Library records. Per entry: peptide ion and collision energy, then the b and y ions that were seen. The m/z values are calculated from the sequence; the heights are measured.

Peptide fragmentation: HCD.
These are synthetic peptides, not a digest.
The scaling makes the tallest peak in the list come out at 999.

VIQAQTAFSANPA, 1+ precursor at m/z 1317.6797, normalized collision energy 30
[341.218]=999 (b3)
[412.255]=849 (b4)
[641.362]=679 (b6)
[712.399]=589 (b7)
[301.151]=500 (y3)
[540.314]=490 (b5)
[859.467]=470 (b8)
[187.108]=430 (y2)
[372.188]=300 (y4)
[213.160]=270 (b2)
[606.288]=210 (y6)
[1017.536]=110 (b10)
[946.499]=100 (b9)
[1131.579]=90 (b11)

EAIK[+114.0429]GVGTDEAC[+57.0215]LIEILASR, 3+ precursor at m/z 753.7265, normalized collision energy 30
[688.399]=999 (y6)
[801.483]=779 (y7)
[559.356]=390 (y5)
[446.272]=330 (y4)
[333.188]=300 (y3)
[914.567]=300 (y8)
[1074.598]=210 (y9)
[201.087]=130 (b2)
[262.151]=130 (y2)
[712.399]=120 (b6)
[1185.575]=80 (b11)
[1145.635]=70 (y10)
[175.119]=60 (y1)
[314.171]=60 (b3)
[556.309]=60 (b4)
[673.306]=60 (b12(2+))
[729.848]=60 (b13(2+))
[973.504]=50 (y17(2+))
[985.495]=50 (b9)
[1345.605]=50 (b12)
[557.772]=40 (b10(2+))
[537.802]=30 (y9(2+))
[593.291]=30 (b11(2+))
[613.330]=30 (b5)
[850.912]=30 (b15(2+))
[1458.689]=30 (b13)
[401.245]=20 (y7(2+))
[769.420]=20 (b7)
[786.390]=20 (b14(2+))
[852.435]=20 (y16(2+))
[870.468]=20 (b8)
[1114.537]=20 (b10)
[1030.046]=10 (y18(2+))
[1274.677]=10 (y11)
[1389.704]=10 (y12)

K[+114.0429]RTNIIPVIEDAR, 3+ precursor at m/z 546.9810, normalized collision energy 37
[799.431]=999 (y7)
[727.421]=559 (b5)
[246.156]=480 (y2)
[614.337]=370 (b4)
[603.310]=250 (y5)
[702.378]=130 (y6)
[840.505]=100 (b6)
[175.119]=90 (y1)
[361.183]=70 (y3)
[364.214]=70 (b5(2+))
[490.226]=70 (y4)
[400.219]=60 (y7(2+))
[307.672]=50 (b4(2+))
[399.246]=20 (b2)
[500.294]=20 (b3)

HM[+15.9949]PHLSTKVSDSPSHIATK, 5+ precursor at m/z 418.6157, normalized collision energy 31
[319.198]=999 (y3)
[147.113]=989 (y1)
[248.160]=709 (y2)
[285.102]=649 (b2)
[420.732]=639 (y8(2+))
[377.216]=579 (y7(2+))
[432.282]=549 (y4)
[753.425]=509 (y7)
[260.110]=470 (b4(2+))
[519.213]=450 (b4)
[656.373]=360 (y6)
[521.762]=280 (y10(2+))
[316.652]=200 (b5(2+))
[360.168]=200 (b6(2+))
[571.296]=200 (y11(2+))
[285.174]=190 (y5(2+))
[668.819]=160 (b12(2+))
[569.341]=150 (y5)
[474.740]=140 (b8(2+))
[632.297]=140 (b5)
[760.862]=140 (b14(2+))
[840.457]=140 (y8)
[478.566]=120 (b13(3+))
[328.690]=70 (y6(2+))
[486.591]=70 (y14(3+))
[567.790]=70 (b10(2+))
[478.246]=60 (y9(2+))
[507.577]=60 (b14(3+))
[524.286]=60 (y15(3+))
[820.377]=50 (b7)
[1042.516]=50 (y10)
[349.852]=40 (b9(3+))
[410.692]=40 (b7(2+))

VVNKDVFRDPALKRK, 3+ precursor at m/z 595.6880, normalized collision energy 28
[793.960]=999 (y13(2+))
[672.891]=405 (y11(2+))
[356.745]=378 (y6(2+))
[537.291]=297 (b9(2+))
[712.483]=297 (y6)
[199.144]=243 (b2)
[736.938]=243 (y12(2+))
[615.378]=189 (y10(2+))
[843.494]=135 (y14(2+))
[147.113]=108 (y1)
[1073.574]=81 (b9)
[313.187]=54 (b3)
[556.309]=54 (b5)
[565.843]=54 (y9(2+))

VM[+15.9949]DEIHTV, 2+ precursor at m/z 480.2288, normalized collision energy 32
[356.193]=999 (y3)
[713.346]=869 (y6)
[110.071]=839 (immonium H)
[860.382]=769 (y7)
[219.134]=500 (y2)
[247.111]=400 (b2)
[842.371]=280 (b7)
[469.277]=230 (y4)
[491.181]=220 (b4)
[371.165]=200 (b6(2+))
[430.695]=200 (y7(2+))
[421.689]=170 (b7(2+))
[598.320]=150 (y5)
[362.138]=130 (b3)
[118.086]=100 (y1)
[604.265]=100 (b5)
[741.324]=60 (b6)

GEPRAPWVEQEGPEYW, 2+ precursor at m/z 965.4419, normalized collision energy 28
[368.160]=999 (y2)
[1279.607]=849 (b11)
[893.463]=739 (b8)
[1336.628]=659 (b12)
[1150.564]=599 (b10)
[1022.505]=559 (b9)
[594.256]=509 (y4)
[284.124]=470 (b3)
[863.397]=440 (b15(2+))
[781.865]=420 (b14(2+))
[511.262]=410 (b5)
[651.277]=410 (y5)
[872.410]=410 (y14(2+))
[1562.723]=370 (b14)
[794.394]=310 (b7)
[205.097]=290 (y1)
[440.225]=270 (b4)
[608.315]=130 (b6)
[780.320]=130 (y6)
[668.818]=120 (b12(2+))
[908.378]=120 (y7)
[717.344]=100 (b13(2+))
[640.307]=90 (b11(2+))
[575.786]=80 (b10(2+))
[1037.421]=80 (y8)
[1419.622]=70 (y11)
[187.071]=60 (b2)
[1725.787]=60 (b15)
[1136.490]=30 (y9)
[1743.812]=30 (y14)
[511.756]=20 (b9(2+))
[1490.659]=20 (y12)
[1646.760]=20 (y13)
[1322.569]=10 (y10)

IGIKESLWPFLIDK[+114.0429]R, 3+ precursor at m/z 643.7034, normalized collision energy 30
[501.790]=999 (y7(2+))
[758.452]=909 (y5)
[927.530]=869 (b8)
[645.368]=829 (y4)
[1002.573]=769 (y7)
[741.451]=549 (b7)
[905.520]=509 (y6)
[417.257]=500 (y2)
[532.284]=380 (y3)
[512.795]=310 (b9(2+))
[586.329]=150 (b10(2+))
[464.269]=130 (b8(2+))
[1171.651]=100 (b10)
[628.366]=90 (b6)
[594.830]=70 (y8(2+))
[175.119]=60 (y1)
[323.188]=40 (y4(2+))
[379.730]=40 (y5(2+))
[171.113]=30 (b2)
[453.264]=30 (y6(2+))
[541.334]=30 (b5)
[908.509]=30 (y14(2+))
[284.197]=20 (b3)
[371.229]=20 (b7(2+))
[412.292]=20 (b4)
[642.871]=20 (b11(2+))
[1284.735]=20 (b11)
[823.457]=10 (y12(2+))
[1188.652]=10 (y8)

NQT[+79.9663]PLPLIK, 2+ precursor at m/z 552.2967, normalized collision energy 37
[470.334]=999 (y4)
[680.471]=569 (y6)
[147.113]=480 (y1)
[260.197]=250 (y2)
[243.109]=180 (b2)
[424.123]=170 (b3)
[340.739]=70 (y6(2+))
[583.418]=60 (y5)
[373.281]=50 (y3)
[634.260]=40 (b5)

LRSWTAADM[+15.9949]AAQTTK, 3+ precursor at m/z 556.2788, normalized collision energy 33
[619.341]=999 (y6)
[548.304]=959 (y5)
[715.389]=889 (b6)
[147.113]=739 (y1)
[901.453]=729 (b8)
[644.352]=500 (b5)
[786.426]=400 (b7)
[349.208]=370 (y3)
[766.376]=280 (y7)
[881.403]=280 (y8)
[248.160]=240 (y2)
[477.267]=240 (y4)
[543.304]=200 (b4)
[451.230]=170 (b8(2+))
[952.440]=140 (y9)
[383.692]=120 (y7(2+))
[393.716]=100 (b7(2+))
[524.748]=100 (b9(2+))
[270.192]=90 (b2)
[358.198]=90 (b6(2+))
[441.205]=70 (y8(2+))
[1048.488]=70 (b9)
[322.679]=50 (b5(2+))
[357.224]=50 (b3)

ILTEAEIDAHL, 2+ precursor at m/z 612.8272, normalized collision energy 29
[998.479]=999 (y9)
[227.175]=589 (b2)
[768.389]=500 (y7)
[269.161]=240 (y2)
[897.431]=240 (y8)
[697.352]=210 (y6)
[568.309]=190 (y5)
[455.225]=170 (y4)
[340.198]=160 (y3)
[1111.563]=130 (y10)
[547.280]=100 (b10(2+))
[328.223]=90 (b3)
[499.743]=90 (y9(2+))

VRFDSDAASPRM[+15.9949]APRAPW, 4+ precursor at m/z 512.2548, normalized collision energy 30
[628.322]=999 (y11(2+))
[592.803]=799 (y10(2+))
[720.331]=739 (b6)
[549.287]=519 (y9(2+))
[663.840]=509 (y12(2+))
[721.354]=440 (y13(2+))
[518.272]=280 (b4)
[791.368]=270 (b7)
[605.304]=180 (b5)
[582.290]=120 (b16(3+))
[360.669]=100 (b6(2+))
[373.187]=100 (y3)
[256.177]=80 (b2)
[626.341]=80 (y5)
[302.150]=70 (y2)
[862.405]=70 (b8)
[303.156]=60 (b5(2+))
[500.761]=60 (y8(2+))
[396.188]=50 (b7(2+))
[205.097]=40 (y1)
[259.640]=40 (b4(2+))
[558.611]=40 (b15(3+))
[649.648]=40 (y17(3+))
[764.870]=40 (y14(2+))
[844.413]=20 (y7)

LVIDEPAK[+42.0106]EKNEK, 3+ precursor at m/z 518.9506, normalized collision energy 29
[671.846]=999 (y11(2+))
[493.269]=529 (y8(2+))
[615.304]=370 (y10(2+))
[213.160]=290 (b2)
[557.791]=190 (y9(2+))
[985.531]=190 (y8)
[721.380]=120 (y12(2+))
[647.336]=50 (y5)
[147.113]=40 (y1)
[518.293]=40 (y4)
[817.441]=40 (y6)
[390.198]=30 (y3)
[888.479]=30 (y7)
[1229.601]=30 (y10)
[1114.574]=20 (y9)
[276.155]=10 (y2)
[409.224]=10 (y6(2+))
[444.743]=10 (y7(2+))